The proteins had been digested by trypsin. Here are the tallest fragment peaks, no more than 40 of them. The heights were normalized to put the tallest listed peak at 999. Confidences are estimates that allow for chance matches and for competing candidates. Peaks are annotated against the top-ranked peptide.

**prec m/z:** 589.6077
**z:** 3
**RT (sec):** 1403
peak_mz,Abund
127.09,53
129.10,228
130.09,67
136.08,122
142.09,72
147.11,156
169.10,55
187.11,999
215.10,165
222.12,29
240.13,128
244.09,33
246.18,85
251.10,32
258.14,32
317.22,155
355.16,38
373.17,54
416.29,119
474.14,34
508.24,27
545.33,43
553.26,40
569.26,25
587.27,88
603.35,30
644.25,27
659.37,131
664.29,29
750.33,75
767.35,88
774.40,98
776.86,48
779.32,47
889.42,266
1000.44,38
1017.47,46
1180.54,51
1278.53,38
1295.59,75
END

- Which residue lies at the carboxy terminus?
  Lysine, K.

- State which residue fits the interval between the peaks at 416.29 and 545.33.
  Spacing 129.04 -> glutamate (E), residue mass 129.04.

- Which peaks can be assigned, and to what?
  147.11 = y1 +K, 246.18 = y2 +V, 317.22 = y3 +A, 416.29 = y4 +V, 545.33 = y5 +E, 659.37 = y6 +N, 774.40 = y7 +D, 889.42 = y8 +D, 1017.47 = y9 +Q, 1180.54 = y10 +Y, 776.86 = y13^2 +EKD, 215.10 = b2 +DV, 587.27 = b5 +EKD, 750.33 = b6 +Y, 129.10 = y1-H2O, 130.09 = y1-NH3, 1278.53 = y11-NH3, 569.26 = b5-H2O, 187.11 = a2, 240.13 = internal-EK-H2O, 244.09 = internal-QD, 258.14 = internal-EK, 355.16 = internal-EKD-H2O, 373.17 = internal-EKD, 474.14 = internal-DDNE, 136.08 = immonium Y

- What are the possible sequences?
  DVEKDYQDDNEVAVK (0.99)

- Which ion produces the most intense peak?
  m/z 187.11, ion a2, the first 2 residues (DV), charge 1+, minus CO.

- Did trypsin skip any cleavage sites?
  Yes, 1: after K4.

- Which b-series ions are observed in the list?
  b2, b5 and b6.

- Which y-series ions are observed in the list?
  y1, y2, y3, y4, y5, y6, y7, y8, y9, y10 and y13.